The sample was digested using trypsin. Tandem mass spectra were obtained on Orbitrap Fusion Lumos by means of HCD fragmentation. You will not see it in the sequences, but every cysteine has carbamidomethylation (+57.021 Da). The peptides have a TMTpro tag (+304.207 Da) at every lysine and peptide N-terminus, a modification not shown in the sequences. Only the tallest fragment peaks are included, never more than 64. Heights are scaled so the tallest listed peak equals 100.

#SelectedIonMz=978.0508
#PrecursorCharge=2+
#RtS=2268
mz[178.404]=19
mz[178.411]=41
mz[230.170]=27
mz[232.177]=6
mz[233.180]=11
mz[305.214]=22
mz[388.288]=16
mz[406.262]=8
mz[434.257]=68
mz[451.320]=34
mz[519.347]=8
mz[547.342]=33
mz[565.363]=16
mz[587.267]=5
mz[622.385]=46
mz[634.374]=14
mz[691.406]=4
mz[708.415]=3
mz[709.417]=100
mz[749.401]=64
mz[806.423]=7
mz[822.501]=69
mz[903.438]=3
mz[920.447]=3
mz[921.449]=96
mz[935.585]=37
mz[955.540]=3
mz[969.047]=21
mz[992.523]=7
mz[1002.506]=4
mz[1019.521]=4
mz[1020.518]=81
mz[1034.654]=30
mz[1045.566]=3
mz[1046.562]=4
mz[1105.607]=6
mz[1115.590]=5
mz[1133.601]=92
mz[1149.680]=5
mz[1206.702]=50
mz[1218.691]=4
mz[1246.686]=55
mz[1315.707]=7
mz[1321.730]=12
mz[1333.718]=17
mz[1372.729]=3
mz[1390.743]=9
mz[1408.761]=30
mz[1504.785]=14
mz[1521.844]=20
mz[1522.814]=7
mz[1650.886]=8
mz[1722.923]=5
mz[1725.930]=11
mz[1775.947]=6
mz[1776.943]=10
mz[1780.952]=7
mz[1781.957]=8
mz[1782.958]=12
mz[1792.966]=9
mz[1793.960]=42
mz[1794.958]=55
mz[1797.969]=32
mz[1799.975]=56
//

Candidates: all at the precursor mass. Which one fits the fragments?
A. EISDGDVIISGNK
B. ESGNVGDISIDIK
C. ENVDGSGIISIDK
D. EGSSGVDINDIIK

Choice A, EISDGDVIISGNK. b and y ions that find a matching peak: 24 for A, 4 for B, 4 for C and 4 for D.

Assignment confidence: 0.99
Assigned peaks:
ion	m/z
y1	451.32
y2	565.36
y3	622.39
y4	709.42
y5	822.50
y6	935.59
y7	1034.65
y8	1149.68
y9	1206.70
y10	1321.73
y11	1408.76
y12	1521.84
b1	434.26
b2	547.34
b3	634.37
b4	749.40
b5	806.42
b6	921.45
b7	1020.52
b8	1133.60
b9	1246.69
b10	1333.72
b11	1390.74
b12	1504.79
y4-H2O	691.41
b6-H2O	903.44
b7-H2O	1002.51
b8-H2O	1115.59
b10-H2O	1315.71
b11-H2O	1372.73
a1	406.26
a2	519.35
a7	992.52
a8	1105.61
a9	1218.69
prec-H2O++	969.05
tag ion	305.21